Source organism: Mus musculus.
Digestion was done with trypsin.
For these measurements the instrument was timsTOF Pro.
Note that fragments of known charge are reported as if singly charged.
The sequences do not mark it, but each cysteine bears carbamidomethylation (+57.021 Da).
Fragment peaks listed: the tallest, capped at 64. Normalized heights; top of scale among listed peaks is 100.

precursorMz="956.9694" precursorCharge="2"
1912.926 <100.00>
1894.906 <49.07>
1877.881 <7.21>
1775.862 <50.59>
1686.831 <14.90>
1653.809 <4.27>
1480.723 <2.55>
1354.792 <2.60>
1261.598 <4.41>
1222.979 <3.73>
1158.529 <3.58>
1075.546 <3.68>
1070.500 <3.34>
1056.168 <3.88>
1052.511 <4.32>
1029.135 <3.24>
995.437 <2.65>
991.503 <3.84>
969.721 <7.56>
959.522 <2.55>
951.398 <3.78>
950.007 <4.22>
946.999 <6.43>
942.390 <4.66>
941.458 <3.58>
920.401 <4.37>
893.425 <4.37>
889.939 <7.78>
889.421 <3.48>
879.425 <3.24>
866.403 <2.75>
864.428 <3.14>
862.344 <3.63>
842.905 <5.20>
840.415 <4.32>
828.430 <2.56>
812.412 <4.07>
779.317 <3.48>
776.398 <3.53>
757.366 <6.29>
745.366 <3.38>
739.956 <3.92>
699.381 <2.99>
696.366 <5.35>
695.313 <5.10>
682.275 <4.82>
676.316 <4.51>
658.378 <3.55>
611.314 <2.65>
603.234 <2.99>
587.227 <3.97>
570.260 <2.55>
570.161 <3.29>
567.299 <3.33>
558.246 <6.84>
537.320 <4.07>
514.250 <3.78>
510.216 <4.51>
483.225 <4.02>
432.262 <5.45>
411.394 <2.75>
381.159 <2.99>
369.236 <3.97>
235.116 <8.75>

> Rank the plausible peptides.
#1 HPPTFDNLYEYFITR, very strong, 99%

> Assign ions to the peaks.
235.116 [b2] | 695.313 [b6] | 699.381 [y5] | 828.430 [y6] | 879.425 [y14-18^2] | 991.503 [y7] | 1480.723 [y11] | 1775.862 [y14] | 1912.926 [p]

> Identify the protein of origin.
Dynein axonemal heavy chain 8 (Dnah8, Q91XQ0), residues 3168 to 3182.